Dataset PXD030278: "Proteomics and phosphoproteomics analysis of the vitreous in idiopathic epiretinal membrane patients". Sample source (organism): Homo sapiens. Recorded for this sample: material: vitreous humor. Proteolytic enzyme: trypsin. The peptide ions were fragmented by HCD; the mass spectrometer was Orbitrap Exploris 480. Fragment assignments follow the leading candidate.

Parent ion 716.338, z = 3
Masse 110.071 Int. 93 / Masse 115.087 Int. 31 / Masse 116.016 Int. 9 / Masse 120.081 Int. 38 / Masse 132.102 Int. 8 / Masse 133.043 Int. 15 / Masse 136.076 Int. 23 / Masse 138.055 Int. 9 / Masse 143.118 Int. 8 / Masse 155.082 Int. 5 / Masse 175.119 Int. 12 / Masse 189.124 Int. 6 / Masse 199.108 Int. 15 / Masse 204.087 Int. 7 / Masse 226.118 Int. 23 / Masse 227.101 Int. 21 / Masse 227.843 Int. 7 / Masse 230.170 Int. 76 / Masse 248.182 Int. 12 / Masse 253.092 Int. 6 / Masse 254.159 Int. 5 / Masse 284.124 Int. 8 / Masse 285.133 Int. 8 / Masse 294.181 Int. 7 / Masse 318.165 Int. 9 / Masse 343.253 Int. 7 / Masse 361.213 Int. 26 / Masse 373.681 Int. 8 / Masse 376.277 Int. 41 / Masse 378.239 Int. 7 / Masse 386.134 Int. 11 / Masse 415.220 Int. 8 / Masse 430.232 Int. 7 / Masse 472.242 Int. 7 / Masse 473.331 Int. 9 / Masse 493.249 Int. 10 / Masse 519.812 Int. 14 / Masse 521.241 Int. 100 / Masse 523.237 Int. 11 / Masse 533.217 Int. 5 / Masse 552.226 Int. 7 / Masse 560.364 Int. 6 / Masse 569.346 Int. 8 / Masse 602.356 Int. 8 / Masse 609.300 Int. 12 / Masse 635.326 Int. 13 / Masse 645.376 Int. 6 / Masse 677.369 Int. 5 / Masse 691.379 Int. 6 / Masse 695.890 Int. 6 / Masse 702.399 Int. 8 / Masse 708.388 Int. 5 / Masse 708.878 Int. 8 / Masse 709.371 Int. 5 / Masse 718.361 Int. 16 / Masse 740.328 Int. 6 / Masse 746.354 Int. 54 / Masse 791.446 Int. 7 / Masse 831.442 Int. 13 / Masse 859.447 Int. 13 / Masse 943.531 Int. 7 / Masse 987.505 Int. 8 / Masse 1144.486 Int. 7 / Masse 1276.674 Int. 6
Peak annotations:
y1: 132.102
y2: 189.124
y3: 318.165
y4: 415.220
y5: 472.242
y6: 609.300
b1: 361.213
b2: 521.241
b4: 746.354
b5: 859.447
b6: 987.505
a2: 493.249
a4: 718.361
a5: 831.442
GPE internal: 284.124
immonium H: 110.071
immonium C(cam): 133.043
immonium Y: 136.076
whole tag: 230.170
Leading candidate: (+229.16)-MC(+57.02)PQLQQYEMHGPEGL
Est. probability: 99%
Modified residues: a TMT 6/10/11-plex tag on the N-terminus and carbamidomethylation on C2; Molecular formula: C89[13C]4H144N23[15N]O28S3; Theoretical neutral mass: 2145.9849 Da; Share of listed intensity explained: 52%; From protein: Alpha-2-macroglobulin (A2M, P01023); Taxon: Homo sapiens; Measured neutral mass: 2145.992 Da; Specificity: one end was not made by the enzyme; Order taken from the database: P3-Q4, Q7-M10